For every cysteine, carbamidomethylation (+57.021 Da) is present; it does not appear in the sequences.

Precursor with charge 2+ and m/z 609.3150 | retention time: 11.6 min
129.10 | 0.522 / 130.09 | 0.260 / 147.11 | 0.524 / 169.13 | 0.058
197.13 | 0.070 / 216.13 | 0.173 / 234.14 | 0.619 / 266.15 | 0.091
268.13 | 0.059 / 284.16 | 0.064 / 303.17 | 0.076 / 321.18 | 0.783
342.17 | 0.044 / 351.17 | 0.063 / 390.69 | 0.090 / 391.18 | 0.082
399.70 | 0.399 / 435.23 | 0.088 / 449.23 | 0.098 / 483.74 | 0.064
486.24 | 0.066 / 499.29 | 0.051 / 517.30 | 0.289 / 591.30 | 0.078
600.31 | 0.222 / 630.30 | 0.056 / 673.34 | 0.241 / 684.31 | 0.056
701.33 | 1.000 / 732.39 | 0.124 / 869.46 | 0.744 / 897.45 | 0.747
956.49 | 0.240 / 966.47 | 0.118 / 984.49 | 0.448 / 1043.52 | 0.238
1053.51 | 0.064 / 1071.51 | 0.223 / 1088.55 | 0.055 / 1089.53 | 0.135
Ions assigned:
  147.11 y1 +K
  234.14 y2 +S
  321.18 y3 +S
  517.30 y5 +PV
  732.39 y8 +GSA
  486.24 b4
  630.30 b6 +GS
  701.33 b7 +A
  351.17 b7²⁺
  399.70 b8²⁺ +P
  897.45 b9 +V
  449.23 b9²⁺
  984.49 b10 +S
  1071.51 b11 +S
  129.10 y1-H2O
  130.09 y1-NH3
  216.13 y2-H2O
  303.17 y3-H2O
  499.29 y5-H2O
  684.31 b7-NH3
  342.17 b7-H2O²⁺
  390.69 b8-H2O²⁺
  391.18 b8-NH3²⁺
  966.47 b10-H2O
  483.74 b10-H2O²⁺
  1053.51 b11-H2O
  673.34 a7
  869.46 a9
  956.49 a10
  1043.52 a11
  600.31 parent-H2O²⁺
  169.13 int(PV-CO)
  197.13 int(PV)
  266.15 int(PVS-H2O)
  284.16 int(PVS)
Interpretation: SNQRGSAPVSSK 99%
Modified residues: none | Mass error: -0.5 ppm | Intensity explained: 96% | Order taken from the database: S1-R4, G5-S6

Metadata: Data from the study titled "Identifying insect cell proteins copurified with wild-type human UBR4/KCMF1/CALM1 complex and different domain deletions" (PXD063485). The sample under study is from Trichoplusia ni. The sample: strain: High Five cells; material: purified recombinant human UBR4/KCMF1/CALM1 complex with copurified insect proteins; extract: HisTrap affinity and size-exclusion purification. The proteins underwent trypsin digestion. Acquired on Orbitrap Exploris 480 with HCD.